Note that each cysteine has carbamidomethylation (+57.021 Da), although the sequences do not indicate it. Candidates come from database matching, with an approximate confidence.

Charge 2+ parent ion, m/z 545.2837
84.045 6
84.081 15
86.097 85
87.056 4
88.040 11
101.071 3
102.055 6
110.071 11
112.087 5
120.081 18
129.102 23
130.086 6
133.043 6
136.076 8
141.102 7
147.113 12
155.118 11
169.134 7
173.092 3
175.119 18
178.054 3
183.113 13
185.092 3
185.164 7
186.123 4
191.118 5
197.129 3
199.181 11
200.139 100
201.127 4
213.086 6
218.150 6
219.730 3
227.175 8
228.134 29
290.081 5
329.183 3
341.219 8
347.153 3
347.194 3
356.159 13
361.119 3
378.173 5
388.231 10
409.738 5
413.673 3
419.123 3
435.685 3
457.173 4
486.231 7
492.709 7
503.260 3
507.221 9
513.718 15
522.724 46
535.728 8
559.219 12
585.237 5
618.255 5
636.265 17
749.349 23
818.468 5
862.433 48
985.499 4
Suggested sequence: NILIECEAK (prob. 99%)
Formula: C46H80N12O16S
Share of listed intensity explained: 58%
Cleavages seen: 7 of 8
Taxon: Homo sapiens
Order not fixed by the main ion series: N1-I2
Peaks accounted for: 84.045: Imm-E-H2O | 84.081: Imm-K-NH3 | 86.097: Imm-L/I | 87.056: a1 | 102.055: Imm-E | 129.102: y1-H2O | 130.086: y1-NH3 | 133.043: Imm-C(cam) | 147.113: y1 | 199.181: internal-IL-CO | 200.139: a2 | 218.150: y2 | 227.175: internal-IL | 228.134: b2 | 290.081: internal-EC | 329.183: y3-H2O | 341.219: b3 | 347.194: y3 | 361.119: internal-CEA | 419.123: internal-ECE | 507.221: y4 | 618.255: y5-H2O | 636.265: y5 | 749.349: y6 | 862.433: y7

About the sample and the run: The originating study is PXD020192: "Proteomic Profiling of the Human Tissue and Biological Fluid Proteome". The analysed material came from Homo sapiens. Recorded for this sample: material: medulla oblongata; clinical group: normal. The protease here was trypsin. Mass spectrometer: Q Exactive HF. Fragmentation method: HCD.